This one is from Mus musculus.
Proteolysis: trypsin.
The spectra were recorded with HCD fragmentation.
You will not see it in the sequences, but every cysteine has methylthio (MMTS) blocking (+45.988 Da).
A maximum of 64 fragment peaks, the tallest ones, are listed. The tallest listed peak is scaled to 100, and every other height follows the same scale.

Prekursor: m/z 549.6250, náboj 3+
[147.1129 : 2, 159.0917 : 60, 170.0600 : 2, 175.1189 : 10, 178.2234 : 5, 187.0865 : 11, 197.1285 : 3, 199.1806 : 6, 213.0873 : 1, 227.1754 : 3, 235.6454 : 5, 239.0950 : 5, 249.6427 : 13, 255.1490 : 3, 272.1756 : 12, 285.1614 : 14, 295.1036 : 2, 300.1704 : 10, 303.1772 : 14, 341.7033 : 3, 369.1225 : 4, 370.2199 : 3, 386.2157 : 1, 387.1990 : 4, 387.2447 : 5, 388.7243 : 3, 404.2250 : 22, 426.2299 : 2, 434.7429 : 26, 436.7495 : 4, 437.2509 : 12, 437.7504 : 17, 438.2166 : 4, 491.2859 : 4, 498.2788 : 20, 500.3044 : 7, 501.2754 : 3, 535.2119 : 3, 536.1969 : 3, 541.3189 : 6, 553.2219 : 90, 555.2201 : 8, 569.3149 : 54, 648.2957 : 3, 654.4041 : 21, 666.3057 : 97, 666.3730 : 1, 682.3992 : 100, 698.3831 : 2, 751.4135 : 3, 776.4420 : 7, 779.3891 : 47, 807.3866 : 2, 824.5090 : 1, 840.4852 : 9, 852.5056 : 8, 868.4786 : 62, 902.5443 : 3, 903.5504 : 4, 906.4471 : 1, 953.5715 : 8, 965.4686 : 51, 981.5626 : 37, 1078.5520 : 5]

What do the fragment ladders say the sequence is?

From precursor m/z 549.6250 and charge 3+, the neutral mass comes to 1645.853 Da.

y ladder from the C-terminus, baseline water + proton = 19.018:
y1 175.1189: +156.1011 = R
y 303.1772: +128.0583 = a mass that would fit Q, or A + G
y 404.2250: +101.0478 = T
y 553.2219: +148.9969 = C(+45.99)
y 666.3057: +113.0838 = L/I
y 779.3891: +113.0834 = L/I
y 965.4686: +186.0795 = W
y 1078.5520: +113.0834 = L/I
From: last y ion; to: whole peptide (MH+); difference: 568.31 = a gap, left open

The b series is read from the N-terminus and starts from a proton (1.007):
b 370.2199: +369.2126 = a gap, left open
b 498.2788: +128.0589 = Q
b 569.3149: +71.0361 = A
b 682.3992: +113.0843 = L/I
b 868.4786: +186.0794 = W
b 981.5626: +113.0840 = L/I

Combined: (369.2126 Da)QALWLLCT(128.0583 Da)R. These steps give only the mass of each gap. L stands for leucine or isoleucine, which have the same mass.

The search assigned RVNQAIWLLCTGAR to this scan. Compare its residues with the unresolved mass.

RVN weighs 369.212, for the gap of 369.2126.
GA weighs 128.059, for the gap of 128.0583.
Peptide mass: 1645.854 Da (calculated).

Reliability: high
Fragment ions: y1 = 175.1189, y3 = 303.1772, y4 = 404.2250, y5 = 553.2219, y6 = 666.3057, y7 = 779.3891, y8 = 965.4686, y9 = 1078.5520, b3 = 370.2199, b4 = 498.2788, b4++ = 249.6427, b5 = 569.3149, b5++ = 285.1614, b6 = 682.3992, b6++ = 341.7033, b7 = 868.4786, b7++ = 434.7429, b8 = 981.5626, b8++ = 491.2859, y4-H2O = 386.2157, y4-NH3 = 387.1990, y5-H2O = 535.2119, y5-NH3 = 536.1969, y6-H2O = 648.2957, b7-NH3++ = 426.2299, a5 = 541.3189, a6 = 654.4041, a7 = 840.4852, a8 = 953.5715, int. LL-CO = 199.1806, int. LL = 227.1754, int. IW-CO = 272.1756, int. IW = 300.1704, immonium W = 159.0917